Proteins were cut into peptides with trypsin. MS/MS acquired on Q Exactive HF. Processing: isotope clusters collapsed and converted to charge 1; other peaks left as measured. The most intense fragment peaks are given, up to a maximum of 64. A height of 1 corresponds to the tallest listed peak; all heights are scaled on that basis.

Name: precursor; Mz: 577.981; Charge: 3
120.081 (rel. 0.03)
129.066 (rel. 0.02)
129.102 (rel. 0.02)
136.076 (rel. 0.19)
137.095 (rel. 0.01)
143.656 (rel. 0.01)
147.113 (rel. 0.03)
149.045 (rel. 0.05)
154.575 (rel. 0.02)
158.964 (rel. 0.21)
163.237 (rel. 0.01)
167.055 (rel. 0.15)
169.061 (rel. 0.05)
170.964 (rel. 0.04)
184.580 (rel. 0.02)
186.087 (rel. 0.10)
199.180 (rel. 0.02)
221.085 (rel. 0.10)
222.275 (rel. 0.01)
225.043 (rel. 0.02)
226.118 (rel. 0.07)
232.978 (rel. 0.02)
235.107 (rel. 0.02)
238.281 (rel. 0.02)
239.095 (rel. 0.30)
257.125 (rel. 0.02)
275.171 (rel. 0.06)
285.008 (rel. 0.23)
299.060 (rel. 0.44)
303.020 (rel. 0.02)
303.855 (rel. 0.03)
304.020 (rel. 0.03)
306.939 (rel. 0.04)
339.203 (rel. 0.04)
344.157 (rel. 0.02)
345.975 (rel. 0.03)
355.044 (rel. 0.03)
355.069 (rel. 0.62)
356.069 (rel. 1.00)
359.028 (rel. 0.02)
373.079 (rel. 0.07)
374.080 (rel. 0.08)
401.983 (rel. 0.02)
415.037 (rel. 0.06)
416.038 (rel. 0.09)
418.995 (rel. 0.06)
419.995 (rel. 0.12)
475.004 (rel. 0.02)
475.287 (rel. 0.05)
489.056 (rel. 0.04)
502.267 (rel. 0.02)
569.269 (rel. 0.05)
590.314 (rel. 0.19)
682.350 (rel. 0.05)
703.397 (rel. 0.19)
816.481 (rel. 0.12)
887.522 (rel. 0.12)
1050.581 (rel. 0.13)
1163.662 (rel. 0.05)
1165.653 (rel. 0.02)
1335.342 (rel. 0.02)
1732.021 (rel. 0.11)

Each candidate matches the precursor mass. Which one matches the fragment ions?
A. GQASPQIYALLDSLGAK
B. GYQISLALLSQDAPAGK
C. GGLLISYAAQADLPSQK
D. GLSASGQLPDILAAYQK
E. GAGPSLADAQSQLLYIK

Option A.

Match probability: 0.99
Peaks accounted for: [(703.397, "y(7)"), (590.314, "y(6)"), (136.076, "immonium Y"), (1050.581, "y(10)"), (816.481, "y(8)"), (887.522, "y(9)"), (186.087, "b(2)"), (275.171, "y(3)"), (475.287, "y(5)"), (682.350, "b(7)"), (569.269, "b(6)"), (1163.662, "y(11)"), (169.061, "b(2)-NH3"), (339.203, "internal PQI"), (147.113, "y(1)"), (257.125, "b(3)"), (344.157, "b(4)"), (502.267, "internal PQIY"), (129.102, "y(1)-H2O")]